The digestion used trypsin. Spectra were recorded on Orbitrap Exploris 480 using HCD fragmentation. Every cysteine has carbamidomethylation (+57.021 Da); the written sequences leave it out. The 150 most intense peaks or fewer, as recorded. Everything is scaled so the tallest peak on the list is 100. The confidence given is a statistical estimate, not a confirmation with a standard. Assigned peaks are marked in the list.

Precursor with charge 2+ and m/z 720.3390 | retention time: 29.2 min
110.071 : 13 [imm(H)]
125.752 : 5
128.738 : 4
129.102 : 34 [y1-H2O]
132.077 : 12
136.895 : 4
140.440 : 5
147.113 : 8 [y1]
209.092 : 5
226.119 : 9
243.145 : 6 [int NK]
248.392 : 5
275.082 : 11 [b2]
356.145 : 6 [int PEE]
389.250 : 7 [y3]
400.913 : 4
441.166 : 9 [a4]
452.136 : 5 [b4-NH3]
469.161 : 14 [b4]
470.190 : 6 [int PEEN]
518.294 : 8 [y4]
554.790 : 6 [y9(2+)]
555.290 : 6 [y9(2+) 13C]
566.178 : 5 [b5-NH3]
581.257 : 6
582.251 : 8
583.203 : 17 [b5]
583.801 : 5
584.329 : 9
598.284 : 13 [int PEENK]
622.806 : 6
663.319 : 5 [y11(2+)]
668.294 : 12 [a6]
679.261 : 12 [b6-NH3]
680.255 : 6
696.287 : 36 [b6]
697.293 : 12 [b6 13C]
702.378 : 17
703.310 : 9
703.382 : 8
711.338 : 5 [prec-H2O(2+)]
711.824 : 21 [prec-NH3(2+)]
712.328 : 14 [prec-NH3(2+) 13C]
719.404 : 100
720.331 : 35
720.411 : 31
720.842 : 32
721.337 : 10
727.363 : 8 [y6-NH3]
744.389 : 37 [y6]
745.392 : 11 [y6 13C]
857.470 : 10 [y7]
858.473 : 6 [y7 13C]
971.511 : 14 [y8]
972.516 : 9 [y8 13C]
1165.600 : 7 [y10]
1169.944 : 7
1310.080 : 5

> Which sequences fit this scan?
1. NCGHNLPEENKK (prob. 99%)

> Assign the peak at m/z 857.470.
It is y7 at m/z 857.470: the last 7 residues (LPEENKK), charge 1+.

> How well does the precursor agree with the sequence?
Theory gives m/z 720.3384; the error is then +0.8 ppm.